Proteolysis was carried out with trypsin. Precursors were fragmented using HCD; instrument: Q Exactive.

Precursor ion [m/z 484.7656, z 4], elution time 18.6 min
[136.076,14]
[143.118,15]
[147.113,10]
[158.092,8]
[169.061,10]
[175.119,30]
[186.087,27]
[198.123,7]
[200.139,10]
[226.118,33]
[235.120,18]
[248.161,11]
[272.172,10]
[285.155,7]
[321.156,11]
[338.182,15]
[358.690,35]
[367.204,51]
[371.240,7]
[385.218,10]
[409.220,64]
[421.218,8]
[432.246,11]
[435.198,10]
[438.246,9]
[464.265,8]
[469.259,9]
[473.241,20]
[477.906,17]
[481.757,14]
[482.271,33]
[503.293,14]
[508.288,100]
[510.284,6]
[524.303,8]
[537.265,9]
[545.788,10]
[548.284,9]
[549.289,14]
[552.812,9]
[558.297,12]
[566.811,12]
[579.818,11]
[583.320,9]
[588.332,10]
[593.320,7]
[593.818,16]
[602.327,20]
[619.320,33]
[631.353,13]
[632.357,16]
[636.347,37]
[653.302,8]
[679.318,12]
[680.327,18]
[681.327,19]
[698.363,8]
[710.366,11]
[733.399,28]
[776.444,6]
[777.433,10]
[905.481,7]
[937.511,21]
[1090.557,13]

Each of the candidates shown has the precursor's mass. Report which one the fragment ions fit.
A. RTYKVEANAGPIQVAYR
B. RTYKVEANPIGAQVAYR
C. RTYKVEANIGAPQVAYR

Option: C; peptide: RTYKVEANIGAPQVAYR. Matched b and y fragment ions: 10 for A, 8 for B and 12 for C.

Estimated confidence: almost certain, 99%
Fragment ions: 136.076 is imm Y; 158.092 is y1-NH3; 175.119 is y1; 186.087 is int. AN; 198.123 is int. PQ-CO; 226.118 is int. PQ; 285.155 is int. NIG; 321.156 is y2-NH3; 338.182 is y2; 358.690 is y6-NH3++; 367.204 is y6++; 409.220 is y3; 421.218 is b3; 473.241 is b8-NH3++; 481.757 is b8++; 508.288 is y4; 558.297 is b10-NH3++; 566.811 is b10++; 593.320 is b11-H2O++; 593.818 is b11-NH3++; 602.327 is b11++; 619.320 is y5-NH3; 631.353 is b5-NH3; 636.347 is y5; 733.399 is y6; 777.433 is b6